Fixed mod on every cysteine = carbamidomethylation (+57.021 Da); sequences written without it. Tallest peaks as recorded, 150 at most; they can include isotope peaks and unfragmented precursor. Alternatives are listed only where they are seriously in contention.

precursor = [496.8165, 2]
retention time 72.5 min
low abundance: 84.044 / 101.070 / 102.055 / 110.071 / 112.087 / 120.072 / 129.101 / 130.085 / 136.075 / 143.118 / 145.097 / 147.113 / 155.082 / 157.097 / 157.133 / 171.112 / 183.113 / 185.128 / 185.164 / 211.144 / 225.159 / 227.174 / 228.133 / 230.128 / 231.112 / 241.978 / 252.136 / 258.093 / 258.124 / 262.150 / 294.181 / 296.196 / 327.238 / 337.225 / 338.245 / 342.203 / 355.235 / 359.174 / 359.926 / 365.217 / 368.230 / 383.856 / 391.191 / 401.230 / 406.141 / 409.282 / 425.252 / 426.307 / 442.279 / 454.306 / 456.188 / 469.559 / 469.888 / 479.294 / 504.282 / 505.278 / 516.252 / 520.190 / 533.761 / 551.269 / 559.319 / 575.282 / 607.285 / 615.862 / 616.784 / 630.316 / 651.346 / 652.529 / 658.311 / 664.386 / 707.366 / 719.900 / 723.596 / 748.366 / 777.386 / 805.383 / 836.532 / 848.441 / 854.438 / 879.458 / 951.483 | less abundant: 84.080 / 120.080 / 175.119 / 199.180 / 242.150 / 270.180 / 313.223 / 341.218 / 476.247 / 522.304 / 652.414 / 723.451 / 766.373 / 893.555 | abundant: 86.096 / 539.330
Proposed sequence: VGLAIPGPLR (99%)
Mods: none
Elemental formula: C46H81N13O11
Calculated mass: 991.6179 Da
Share of listed intensity explained: 62%
Bond coverage: 7 of 9
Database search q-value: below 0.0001
Source protein: Uncharacterized protein (TGME49_288040, S8G7X8)
Taxon: Toxoplasma gondii
Order not shown by the fragments: G7-L9
Identified fragments: 175.119: y1 | 442.279: y4 | 539.330: y5 | 652.414: y6 | 723.451: y7 | 836.532: y8 | 893.555: y9 | 157.097: b2 | 270.180: b3 | 341.218: b4 | 454.306: b5 | 368.230: y3-NH3 | 425.252: y4-NH3 | 522.304: y5-NH3 | 129.101: a2 | 313.223: a4 | 426.307: a5 | 143.118: internal GL-CO | 155.082: internal PG | 157.133: internal LA-CO | 171.112: internal GL | 185.128: internal LA | 211.144: internal IP | 242.150: internal GLA | 252.136: internal PGP | 355.235: internal GLAI | 365.217: internal IPGP | 86.096: immonium L/I | 112.087: immonium R-NH3
Looks chimeric with: LIDFLESR (2+, m/z 496.77): 227.174: b2 | 262.150: y2 | 342.203: b3 | 391.191: y3 | 651.346: y5 | 766.373: y6 | 879.458: y7

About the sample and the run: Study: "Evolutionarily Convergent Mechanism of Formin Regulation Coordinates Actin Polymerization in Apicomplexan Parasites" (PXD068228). Sample from Toxoplasma gondii ME49. Digest: trypsin. Mass spectrometer: Orbitrap Eclipse.